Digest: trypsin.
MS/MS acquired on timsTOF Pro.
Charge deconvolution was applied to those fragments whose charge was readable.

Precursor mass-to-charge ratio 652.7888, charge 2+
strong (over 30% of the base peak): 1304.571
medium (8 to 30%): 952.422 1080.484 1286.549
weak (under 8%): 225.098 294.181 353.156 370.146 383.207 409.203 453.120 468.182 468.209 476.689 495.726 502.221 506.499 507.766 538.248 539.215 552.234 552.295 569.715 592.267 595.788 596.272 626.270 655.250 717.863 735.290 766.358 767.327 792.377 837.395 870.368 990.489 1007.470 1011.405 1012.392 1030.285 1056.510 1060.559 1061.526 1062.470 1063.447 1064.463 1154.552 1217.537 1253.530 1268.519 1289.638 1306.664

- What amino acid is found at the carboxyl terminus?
  K, that is, lysine.

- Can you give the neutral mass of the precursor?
  From (m/z − 1.00728) × 2 we get 1303.563 Da.

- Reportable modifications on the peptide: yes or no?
  Nope.

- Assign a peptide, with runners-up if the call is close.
  SHQDADIEDFK
ID confidence: near certain
Close rivals: none found

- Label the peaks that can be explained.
  precursor = 1304.571; y(9) = 1080.484; y(8) = 952.422; y(10) = 1217.537; y(2) = 294.181; b(3) = 353.156; y(4) = 538.248; b(9) = 1011.405; y(7) = 837.395; b(2) = 225.098; y(3) = 409.203; b(4) = 468.182; y(9)-NH3 = 1063.447; y(6) = 766.358; b(5) = 539.215; y(9)-H2O = 1062.470; b(7) = 767.327

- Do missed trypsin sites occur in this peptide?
  It has none.

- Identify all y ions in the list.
  y2, y3, y4, y6, y7, y8, y9 and y10.

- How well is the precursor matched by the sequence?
  A theoretical m/z of 652.7913 puts the error at -3.8 ppm.

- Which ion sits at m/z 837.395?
  The ion y(7) gives the peak at m/z 837.395; it corresponds to the last 7 residues (ADIEDFK), charge 1+.